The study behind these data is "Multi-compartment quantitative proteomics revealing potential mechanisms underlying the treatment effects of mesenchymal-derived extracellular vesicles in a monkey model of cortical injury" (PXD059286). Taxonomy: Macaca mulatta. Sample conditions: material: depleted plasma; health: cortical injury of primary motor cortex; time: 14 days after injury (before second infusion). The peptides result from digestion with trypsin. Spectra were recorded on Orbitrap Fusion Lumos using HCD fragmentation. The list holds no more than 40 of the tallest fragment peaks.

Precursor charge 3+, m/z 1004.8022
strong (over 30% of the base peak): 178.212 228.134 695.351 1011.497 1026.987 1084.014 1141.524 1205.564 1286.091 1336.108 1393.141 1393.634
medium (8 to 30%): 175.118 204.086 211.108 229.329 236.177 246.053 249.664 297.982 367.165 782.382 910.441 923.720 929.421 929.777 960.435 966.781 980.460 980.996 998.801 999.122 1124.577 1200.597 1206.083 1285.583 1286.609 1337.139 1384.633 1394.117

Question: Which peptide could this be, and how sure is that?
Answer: {"VQNTC(cam)KDNPC(cam)GRGQC(cam)LITQSPPYYR": "99%"}

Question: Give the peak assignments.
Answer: 1393.63 = y23++ 13C, 1026.99 = y17++, 1141.52 = y19++, 1084.01 = y18++, 1393.14 = y23++, 1011.50 = y8, 1286.09 = y21++ 13C, 1205.56 = y20++, 1336.11 = y22++, 228.13 = b2, 695.35 = y5, 782.38 = y6, 998.80 = precursor-H2O+++, 999.12 = precursor-NH3+++, 1124.58 = y9, 1384.63 = y23-NH3++, 1285.58 = y21++, 960.44 = b8, 910.44 = y7, 175.12 = y1, 211.11 = b2-NH3

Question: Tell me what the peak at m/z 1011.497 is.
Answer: The ion y8 accounts for m/z 1011.497: the last 8 residues (TQSPPYYR), charge 1+.

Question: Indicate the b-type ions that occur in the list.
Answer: b2 and b8.

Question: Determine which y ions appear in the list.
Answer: y1, y5, y6, y7, y8, y9, y17, y18, y19, y20, y21, y22 and y23.